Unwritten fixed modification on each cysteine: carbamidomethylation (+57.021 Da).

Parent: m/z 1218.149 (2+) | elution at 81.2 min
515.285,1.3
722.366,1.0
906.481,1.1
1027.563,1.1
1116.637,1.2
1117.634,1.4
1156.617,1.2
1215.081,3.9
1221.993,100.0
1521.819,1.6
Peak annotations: 906.481 -> y8; 1116.637 -> y10; 1521.819 -> y13; 1027.563 -> b10; 1156.617 -> b11; 1117.634 -> y10 iso1
Candidates:
1. GVSELDLSILEYPLPSEIFVSK: toss-up
Neutral mass: 2434.283 Da

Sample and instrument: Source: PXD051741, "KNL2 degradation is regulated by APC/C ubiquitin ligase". The sample derives from Arabidopsis thaliana. Experimental condition: extract: IgG bead affinity purification, in-gel tryptic digest. Proteins were digested with trypsin. Tandem mass spectra were obtained on maXis.